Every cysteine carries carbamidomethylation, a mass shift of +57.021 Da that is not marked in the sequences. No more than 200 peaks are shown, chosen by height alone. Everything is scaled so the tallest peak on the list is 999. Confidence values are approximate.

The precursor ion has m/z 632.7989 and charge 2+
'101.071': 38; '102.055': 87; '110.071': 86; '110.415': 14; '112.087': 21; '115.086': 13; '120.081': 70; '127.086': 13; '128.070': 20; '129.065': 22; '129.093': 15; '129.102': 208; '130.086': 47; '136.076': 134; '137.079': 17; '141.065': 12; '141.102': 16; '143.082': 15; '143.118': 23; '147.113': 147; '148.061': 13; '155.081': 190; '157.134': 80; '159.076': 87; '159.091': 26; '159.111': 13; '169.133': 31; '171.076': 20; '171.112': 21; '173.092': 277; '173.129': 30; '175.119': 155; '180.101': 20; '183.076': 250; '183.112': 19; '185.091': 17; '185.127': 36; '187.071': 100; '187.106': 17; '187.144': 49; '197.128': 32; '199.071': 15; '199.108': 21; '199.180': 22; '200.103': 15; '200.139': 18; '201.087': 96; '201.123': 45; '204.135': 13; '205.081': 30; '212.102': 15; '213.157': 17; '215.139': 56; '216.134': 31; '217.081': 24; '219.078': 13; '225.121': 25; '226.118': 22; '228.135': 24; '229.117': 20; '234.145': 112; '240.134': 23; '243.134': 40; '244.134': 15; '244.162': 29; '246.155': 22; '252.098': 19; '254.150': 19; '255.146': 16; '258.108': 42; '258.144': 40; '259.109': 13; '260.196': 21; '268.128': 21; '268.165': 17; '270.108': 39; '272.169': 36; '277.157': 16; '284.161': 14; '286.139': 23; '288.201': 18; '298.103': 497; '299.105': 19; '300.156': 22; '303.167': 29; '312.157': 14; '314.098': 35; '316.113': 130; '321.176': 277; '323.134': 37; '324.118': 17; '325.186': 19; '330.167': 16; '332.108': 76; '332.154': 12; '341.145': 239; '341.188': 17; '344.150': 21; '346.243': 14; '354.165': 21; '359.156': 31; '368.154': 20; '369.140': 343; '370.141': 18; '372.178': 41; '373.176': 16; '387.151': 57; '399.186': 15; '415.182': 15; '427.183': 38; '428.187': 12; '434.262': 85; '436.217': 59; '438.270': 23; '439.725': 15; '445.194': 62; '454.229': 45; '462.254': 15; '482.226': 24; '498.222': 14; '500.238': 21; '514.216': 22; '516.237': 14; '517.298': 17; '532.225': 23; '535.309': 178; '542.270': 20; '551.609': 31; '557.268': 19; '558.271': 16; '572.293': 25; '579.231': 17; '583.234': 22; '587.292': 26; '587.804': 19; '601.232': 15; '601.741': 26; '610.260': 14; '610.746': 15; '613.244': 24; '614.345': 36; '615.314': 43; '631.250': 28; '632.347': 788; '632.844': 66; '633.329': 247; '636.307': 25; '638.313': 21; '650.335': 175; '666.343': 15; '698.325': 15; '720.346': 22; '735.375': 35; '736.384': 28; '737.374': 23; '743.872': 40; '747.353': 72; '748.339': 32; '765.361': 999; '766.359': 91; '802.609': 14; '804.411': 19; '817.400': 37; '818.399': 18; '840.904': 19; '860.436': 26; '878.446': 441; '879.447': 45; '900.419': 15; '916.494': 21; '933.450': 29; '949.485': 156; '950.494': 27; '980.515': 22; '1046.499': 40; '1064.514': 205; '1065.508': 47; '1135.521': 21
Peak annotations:
147.113,y(1)
234.145,y(2)
321.176,y(3)
434.262,y(4)
535.309,y(5)
650.335,y(6)
765.361,y(7)
878.446,y(8)
439.725,y(8)^2
949.485,y(9)
1064.514,y(10)
201.087,b(2)
316.113,b(3)
387.151,b(4)
500.238,b(5)
129.102,y(1)-H2O
130.086,y(1)-NH3
216.134,y(2)-H2O
303.167,y(3)-H2O
517.298,y(5)-H2O
747.353,y(7)-H2O
748.339,y(7)-NH3
860.436,y(8)-H2O
1046.499,y(10)-H2O
183.076,b(2)-H2O
298.103,b(3)-H2O
369.140,b(4)-H2O
482.226,b(5)-H2O
102.055,a(1)
173.092,a(2)
359.156,a(4)
157.134,int AI-CO
159.076,int AD-CO
173.129,int LS-CO
183.112,int LS-H2O
185.127,int AI
187.071,int AD
187.144,int TL-CO
197.128,int TL-H2O
199.071,int DT-H2O
201.123,int LS
215.139,int TL
217.081,int DT
229.117,int ID
258.108,int ADA
300.156,int DAI
312.157,int DTL-H2O
314.098,int DDT-H2O
330.167,int DTL
332.108,int DDT
415.182,int DAID
445.194,int IDDT
259.109,int ADA+i
299.105,b(3)-H2O+i
370.141,b(4)-H2O+i
766.359,y(7)+i
879.447,y(8)+i
950.494,y(9)+i
1065.508,y(10)+i
Shortlist:
  EADAIDDTLSSK (0.99)
Mods: none | Chemical formula: C51H85N13O24 | Mass error: +0.2 ppm | Explained intensity: 59% | Organism: Mus musculus | Observed mass: 1263.583 Da | Stretches of unproven order: E1-A2

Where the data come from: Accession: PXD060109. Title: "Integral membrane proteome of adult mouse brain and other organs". In terms of species, the sample is from Mus musculus. Label-free quantitative proteomics of integral membrane fractions from brain and other organs of adult wild-type mice, used to compare the abundance of calcium transport systems (PMCA, NCX, SERCA) across tissues. There is one run per tissue. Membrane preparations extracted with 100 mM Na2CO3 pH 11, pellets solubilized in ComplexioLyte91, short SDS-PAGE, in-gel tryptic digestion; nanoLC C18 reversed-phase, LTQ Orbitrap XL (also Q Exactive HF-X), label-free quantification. Sample details: genotype: wild type; material: spleen; extract: integral membrane fraction (carbonate-extracted); time: adult. The proteins were cleaved with trypsin.